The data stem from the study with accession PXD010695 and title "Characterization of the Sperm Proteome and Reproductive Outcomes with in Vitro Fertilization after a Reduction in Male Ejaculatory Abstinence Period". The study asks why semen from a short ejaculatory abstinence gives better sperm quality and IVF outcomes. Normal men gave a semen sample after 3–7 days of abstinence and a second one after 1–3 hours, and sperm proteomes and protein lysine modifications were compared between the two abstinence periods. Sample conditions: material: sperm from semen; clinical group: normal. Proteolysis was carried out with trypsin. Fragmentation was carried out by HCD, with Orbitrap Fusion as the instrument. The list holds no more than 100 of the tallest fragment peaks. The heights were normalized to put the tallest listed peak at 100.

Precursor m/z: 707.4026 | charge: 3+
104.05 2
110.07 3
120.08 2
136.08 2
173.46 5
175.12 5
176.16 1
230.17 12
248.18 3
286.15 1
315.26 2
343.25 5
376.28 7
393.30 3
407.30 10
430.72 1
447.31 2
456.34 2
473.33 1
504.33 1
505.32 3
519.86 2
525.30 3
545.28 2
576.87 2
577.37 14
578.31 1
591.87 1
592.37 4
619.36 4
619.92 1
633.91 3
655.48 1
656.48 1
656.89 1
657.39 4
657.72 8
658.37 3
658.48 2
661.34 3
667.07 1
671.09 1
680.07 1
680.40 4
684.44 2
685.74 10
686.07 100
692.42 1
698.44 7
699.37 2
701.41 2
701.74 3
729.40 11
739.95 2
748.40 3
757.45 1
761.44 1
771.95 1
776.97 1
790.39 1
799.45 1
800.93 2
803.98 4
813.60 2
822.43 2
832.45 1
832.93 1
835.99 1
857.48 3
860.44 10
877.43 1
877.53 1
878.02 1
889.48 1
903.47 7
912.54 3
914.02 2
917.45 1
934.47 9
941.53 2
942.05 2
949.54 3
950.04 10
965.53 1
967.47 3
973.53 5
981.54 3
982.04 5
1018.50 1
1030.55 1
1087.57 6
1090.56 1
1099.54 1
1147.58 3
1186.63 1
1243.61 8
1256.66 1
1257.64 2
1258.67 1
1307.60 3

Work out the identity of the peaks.
104.05 is immonium M, 120.08 is immonium F, 175.12 is y1, 230.17 is tag ion, 286.15 is y2-NH3, 315.26 is a1, 343.25 is b1, 407.30 is b3(2+), 447.31 is b4-NH3(2+), 456.34 is b2, 519.86 is b5(2+), 577.37 is b6(2+), 578.31 is y4, 633.91 is b7(2+), 661.34 is y5-CH4SO, 686.07 is precursor-CH4SO(3+), 698.44 is b8(2+), 701.41 is precursor-H2O(3+), 701.74 is precursor-H2O(3+)+i, 771.95 is b9(2+), 790.39 is y6-CH4SO, 800.93 is y11-CH4SO(2+), 813.60 is b3, 832.93 is y11(2+), 835.99 is b10(2+), 857.48 is y12-CH4SO(2+), 889.48 is y12(2+), 903.47 is y7-CH4SO, 967.47 is y7, 1018.50 is y8-CH4SO, 1243.61 is y10-CH4SO, 1307.60 is y10

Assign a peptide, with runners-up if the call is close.
1. [TMT6plex]-LLK[TMT6plex]PQDLEM[Oxidation]QFQR (99%)

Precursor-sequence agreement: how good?
The m/z should be 707.4028 in theory, so the error is -0.3 ppm.